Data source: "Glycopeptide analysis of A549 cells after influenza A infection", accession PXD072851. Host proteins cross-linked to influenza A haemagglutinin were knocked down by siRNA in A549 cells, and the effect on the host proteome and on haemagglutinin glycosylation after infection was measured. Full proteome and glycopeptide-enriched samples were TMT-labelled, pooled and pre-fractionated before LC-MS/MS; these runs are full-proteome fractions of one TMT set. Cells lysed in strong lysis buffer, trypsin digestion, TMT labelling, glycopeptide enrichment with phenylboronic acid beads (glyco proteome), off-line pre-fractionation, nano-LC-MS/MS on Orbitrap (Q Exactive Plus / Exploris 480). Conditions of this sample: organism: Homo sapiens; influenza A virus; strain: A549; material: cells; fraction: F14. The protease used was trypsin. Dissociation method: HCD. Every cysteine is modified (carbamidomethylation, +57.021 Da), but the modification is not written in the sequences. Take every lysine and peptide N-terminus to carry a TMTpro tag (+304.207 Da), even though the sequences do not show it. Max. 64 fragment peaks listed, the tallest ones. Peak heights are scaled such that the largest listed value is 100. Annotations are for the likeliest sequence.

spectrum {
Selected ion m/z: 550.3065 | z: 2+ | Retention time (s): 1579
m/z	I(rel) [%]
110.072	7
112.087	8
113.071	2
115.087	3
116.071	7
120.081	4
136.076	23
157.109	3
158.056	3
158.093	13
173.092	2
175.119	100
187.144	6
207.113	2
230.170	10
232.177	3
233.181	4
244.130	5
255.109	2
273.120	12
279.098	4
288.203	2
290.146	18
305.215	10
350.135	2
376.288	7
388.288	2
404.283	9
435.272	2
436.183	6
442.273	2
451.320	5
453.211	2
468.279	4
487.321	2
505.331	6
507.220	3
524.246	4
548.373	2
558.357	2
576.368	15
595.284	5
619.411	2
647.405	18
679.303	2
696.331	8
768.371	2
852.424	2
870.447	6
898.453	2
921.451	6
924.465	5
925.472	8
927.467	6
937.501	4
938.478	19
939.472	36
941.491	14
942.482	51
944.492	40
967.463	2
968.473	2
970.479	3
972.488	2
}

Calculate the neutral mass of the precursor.
Multiplying (m/z − 1.00728) by 2 gives a neutral mass of 1098.598 Da.

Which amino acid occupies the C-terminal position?
Arginine, i.e. R.

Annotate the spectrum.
{"112.09": "imm(R-NH3)", "136.08": "imm(Y)", "157.11": "y1-H2O", "158.09": "y1-NH3", "173.09": "internal-TA", "175.12": "y1", "244.13": "internal-TAA", "273.12": "y2-NH3", "279.10": "internal-YD", "290.15": "y2", "305.22": "whole tag", "350.14": "internal-AYD", "376.29": "a1", "404.28": "b1", "436.18": "y3-NH3", "453.21": "y3", "487.32": "b2-H2O", "505.33": "b2", "507.22": "y4-NH3", "524.25": "y4", "548.37": "a3", "558.36": "b3-H2O", "576.37": "b3", "595.28": "y5", "619.41": "a4", "647.41": "b4", "679.30": "y6-NH3", "696.33": "y6"}

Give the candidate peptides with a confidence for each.
* VTAAYDR | confident

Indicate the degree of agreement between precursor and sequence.
Theory gives m/z 550.3070; the error is then -0.9 ppm.